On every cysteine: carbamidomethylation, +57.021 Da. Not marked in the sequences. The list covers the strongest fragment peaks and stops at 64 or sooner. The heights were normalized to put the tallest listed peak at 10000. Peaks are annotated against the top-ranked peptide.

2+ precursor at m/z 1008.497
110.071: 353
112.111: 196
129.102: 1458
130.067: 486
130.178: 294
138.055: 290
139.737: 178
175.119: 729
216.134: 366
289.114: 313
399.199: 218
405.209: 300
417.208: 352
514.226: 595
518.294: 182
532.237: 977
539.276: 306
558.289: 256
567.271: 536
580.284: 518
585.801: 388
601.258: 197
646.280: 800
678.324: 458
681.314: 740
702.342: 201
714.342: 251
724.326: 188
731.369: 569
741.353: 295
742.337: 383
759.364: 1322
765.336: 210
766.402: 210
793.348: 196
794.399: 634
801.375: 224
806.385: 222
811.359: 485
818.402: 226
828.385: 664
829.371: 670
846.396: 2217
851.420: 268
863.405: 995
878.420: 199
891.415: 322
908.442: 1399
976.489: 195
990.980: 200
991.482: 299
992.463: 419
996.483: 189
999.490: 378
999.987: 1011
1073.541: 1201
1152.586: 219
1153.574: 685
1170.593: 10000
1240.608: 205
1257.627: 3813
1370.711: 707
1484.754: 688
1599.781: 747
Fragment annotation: 175.119 is y1; 405.209 is y3; 518.294 is y4; 678.324 is y5; 806.385 is y6; 863.405 is y7; 976.489 is y8; 1073.541 is y9; 1170.593 is y10; 585.801 is y10^2+; 1257.627 is y11; 1370.711 is y12; 1484.754 is y13; 1599.781 is y14; 289.114 is b4; 417.208 is b5; 532.237 is b6; 646.280 is b7; 759.364 is b8; 846.396 is b9; 1152.586 is y10-H2O; 1240.608 is y11-NH3; 399.199 is b5-H2O; 514.226 is b6-H2O; 741.353 is b8-H2O; 742.337 is b8-NH3; 828.385 is b9-H2O; 829.371 is b9-NH3; 731.369 is a8; 818.402 is a9; 999.490 is prec-H2O^2+; 999.987 is prec-NH3^2+; 216.134 is int SK
Proposed sequence: SGGSKDNLSPPLGQCLTER (0.99)
Modifications: only the fixed ones | Chemical formula: C82H138N26O31S | Monoisotopic mass: 2014.9742 Da | Backbone bonds with an ion: 14 of 18 | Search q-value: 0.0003 | Residues whose order the peaks leave open: S1-S4, T17-E18

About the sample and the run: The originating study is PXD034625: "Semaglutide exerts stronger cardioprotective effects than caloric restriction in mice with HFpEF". Taxon: Mus musculus. Conditions of this sample: material: blood plasma. The proteins had been digested by trypsin. Fragmentation was done with HCD.